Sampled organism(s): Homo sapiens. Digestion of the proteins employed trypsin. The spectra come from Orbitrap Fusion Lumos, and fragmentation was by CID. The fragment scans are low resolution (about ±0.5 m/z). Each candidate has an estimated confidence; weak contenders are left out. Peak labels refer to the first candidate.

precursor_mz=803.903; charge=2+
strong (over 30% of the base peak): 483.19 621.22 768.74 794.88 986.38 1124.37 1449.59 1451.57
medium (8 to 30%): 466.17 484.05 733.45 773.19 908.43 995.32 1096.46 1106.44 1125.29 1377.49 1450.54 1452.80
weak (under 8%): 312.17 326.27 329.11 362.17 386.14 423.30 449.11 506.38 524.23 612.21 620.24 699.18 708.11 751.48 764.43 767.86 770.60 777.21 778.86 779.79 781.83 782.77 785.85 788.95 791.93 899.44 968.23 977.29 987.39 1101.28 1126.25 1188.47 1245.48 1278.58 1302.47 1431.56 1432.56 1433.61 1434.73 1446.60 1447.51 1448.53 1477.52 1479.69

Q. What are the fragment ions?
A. y3 +PGR = 329.11; y4 +G = 386.14; y5 +P = 483.19; y6 +E = 612.21; y7 +S = 699.18; y9 +SL = 899.44; y10 +S = 986.38; y12 +SD = 1188.47; y13 +G = 1245.48; b1 +(+304.21)-G = 362.17; b4 +GSD = 621.22; b7 +SSL = 908.43; b8 +S = 995.32; b9 +E = 1124.37; b11 +PG = 1278.58; b13 +PG = 1432.56; y3-NH3 = 312.17; y5-NH3 = 466.17; b6-H2O = 777.21; b9-H2O = 1106.44; a9 = 1096.46; prec-H2O^2 = 794.88; y5 M+1 = 484.05; y10 M+1 = 987.39; b9 M+1 = 1125.29; b13 M+1 = 1433.61

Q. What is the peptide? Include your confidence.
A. (+304.21)-GGSDSSLSEPGPGR
Estimated confidence: very strong, 99%

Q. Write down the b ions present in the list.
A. b1, b4, b7, b8, b9, b11 and b13.

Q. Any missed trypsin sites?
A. None present.

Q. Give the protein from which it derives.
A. Nesprin-1 (SYNE1, Q8NF91), residues 8722 to 8735.

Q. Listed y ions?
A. y3, y4, y5, y6, y7, y9, y10, y12 and y13.